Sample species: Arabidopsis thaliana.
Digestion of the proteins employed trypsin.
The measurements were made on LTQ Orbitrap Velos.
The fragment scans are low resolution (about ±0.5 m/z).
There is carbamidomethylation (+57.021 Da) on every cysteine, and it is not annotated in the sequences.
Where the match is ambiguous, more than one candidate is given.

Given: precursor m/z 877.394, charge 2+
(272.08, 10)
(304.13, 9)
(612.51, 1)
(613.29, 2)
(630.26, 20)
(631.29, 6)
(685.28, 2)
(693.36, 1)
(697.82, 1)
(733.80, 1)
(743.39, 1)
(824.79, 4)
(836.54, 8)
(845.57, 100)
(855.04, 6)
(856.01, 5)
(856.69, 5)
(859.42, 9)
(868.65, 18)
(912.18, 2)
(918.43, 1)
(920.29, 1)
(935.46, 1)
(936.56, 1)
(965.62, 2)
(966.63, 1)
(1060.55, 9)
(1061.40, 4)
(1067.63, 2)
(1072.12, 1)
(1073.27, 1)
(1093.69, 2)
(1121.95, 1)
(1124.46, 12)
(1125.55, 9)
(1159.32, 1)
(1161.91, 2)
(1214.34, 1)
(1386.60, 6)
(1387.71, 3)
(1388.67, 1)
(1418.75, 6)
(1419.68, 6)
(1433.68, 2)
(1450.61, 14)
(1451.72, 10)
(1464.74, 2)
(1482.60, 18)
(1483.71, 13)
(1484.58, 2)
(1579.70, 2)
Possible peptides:
* RDGSVDGFTPM[+15.9949]GVDER (probable)
Molecular formula: C71H112N22O28S; Share of listed intensity explained: 41%; Bond coverage: 4 of 15; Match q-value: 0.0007
Matched peaks: 272.08 = b2; 304.13 = y2; 630.26 = b6; 631.29 = b6 iso1; 868.65 = p-H2O 2+; 1067.63 = y9; 1124.46 = y10; 1125.55 = y10 iso1; 1433.68 = b14-NH3; 1450.61 = b14; 1451.72 = b14 iso1; 1482.60 = y14; 1483.71 = y14 iso1